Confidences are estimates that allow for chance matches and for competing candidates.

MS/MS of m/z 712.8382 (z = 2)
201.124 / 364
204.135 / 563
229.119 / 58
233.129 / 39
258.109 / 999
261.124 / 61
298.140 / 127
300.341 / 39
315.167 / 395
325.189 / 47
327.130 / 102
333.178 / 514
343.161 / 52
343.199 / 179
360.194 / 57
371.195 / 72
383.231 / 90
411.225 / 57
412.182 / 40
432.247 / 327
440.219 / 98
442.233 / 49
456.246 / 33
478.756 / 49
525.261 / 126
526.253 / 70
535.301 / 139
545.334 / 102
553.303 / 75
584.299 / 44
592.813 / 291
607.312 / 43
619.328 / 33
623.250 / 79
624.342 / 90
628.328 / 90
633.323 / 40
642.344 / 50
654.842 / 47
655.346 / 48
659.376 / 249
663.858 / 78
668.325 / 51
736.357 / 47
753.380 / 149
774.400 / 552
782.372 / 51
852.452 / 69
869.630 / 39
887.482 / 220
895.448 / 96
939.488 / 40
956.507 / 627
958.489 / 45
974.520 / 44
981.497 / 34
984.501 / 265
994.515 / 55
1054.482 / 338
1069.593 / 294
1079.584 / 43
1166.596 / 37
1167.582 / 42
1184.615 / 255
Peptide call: AADIS[Phospho]LDNLVEGK (confidence 99%)
Modifications: phosphorylation on S5 | Chemical formula: C57H98N15O25P | Monoisotopic mass: 1423.6596 Da | Bonds covered: 9 of 12 | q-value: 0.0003 | From protein: TP53-binding protein 1 (TP53BP1, Q12888) | Residues: 1614-1626 | Taxon: Homo sapiens | Precursor neutral mass: 1423.662 Da | Residues the ladder does not order: A1-D3, G12-K13
Marked peaks:
201.124 / 364 DI-CO internal
204.135 / 563 y2
229.119 / 58 DI internal
233.129 / 39 ?
258.109 / 999 b3
261.124 / 61 ?
298.140 / 127 ?
300.341 / 39 ?
315.167 / 395 y3-H2O
325.189 / 47 ?
327.130 / 102 ?
333.178 / 514 y3
343.161 / 52 LDN internal
343.199 / 179 a4
360.194 / 57 ?
371.195 / 72 b4
383.231 / 90 ?
411.225 / 57 ?
412.182 / 40 ?
432.247 / 327 y4
440.219 / 98 b5-H3PO4
442.233 / 49 DNLV internal
456.246 / 33 LDNL internal
478.756 / 49 y9-H3PO4++
525.261 / 126 ?
526.253 / 70 ?
535.301 / 139 y10-H3PO4++
545.334 / 102 y5
553.303 / 75 b6-H3PO4
584.299 / 44 ?
592.813 / 291 y11-H3PO4++
607.312 / 43 ?
619.328 / 33 ?
623.250 / 79 ?
624.342 / 90 ?
628.328 / 90 y12-H3PO4++
633.323 / 40 ?
642.344 / 50 y6-NH3
654.842 / 47 ?
655.346 / 48 ?
659.376 / 249 y6
663.858 / 78 parent-H3PO4++
668.325 / 51 b7-H3PO4
736.357 / 47 ?
753.380 / 149 ?
774.400 / 552 y7
782.372 / 51 b8-H3PO4
852.452 / 69 ?
869.630 / 39 ?
887.482 / 220 y8
895.448 / 96 b9-H3PO4
939.488 / 40 ?
956.507 / 627 y9-H3PO4
958.489 / 45 ?
974.520 / 44 ?
981.497 / 34 ?
984.501 / 265 ?
994.515 / 55 b10-H3PO4
1054.482 / 338 y9
1069.593 / 294 y10-H3PO4
1079.584 / 43 ?
1166.596 / 37 ?
1167.582 / 42 y10
1184.615 / 255 y11-H3PO4

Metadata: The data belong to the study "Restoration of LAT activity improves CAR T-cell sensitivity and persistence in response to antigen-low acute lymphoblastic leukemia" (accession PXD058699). This sample is of Homo sapiens origin. The sample: strain: Jurkat (CD22BBz CAR clone) co-incubated with NALM6; material: cells; time: 15 min co-incubation; extract: phosphopeptides (TiO2 and Fe-NTA enrichment); fraction: high pH fraction 11. The digest was prepared with trypsin. The peptide ions were fragmented by HCD; the mass spectrometer was Q Exactive HF-X.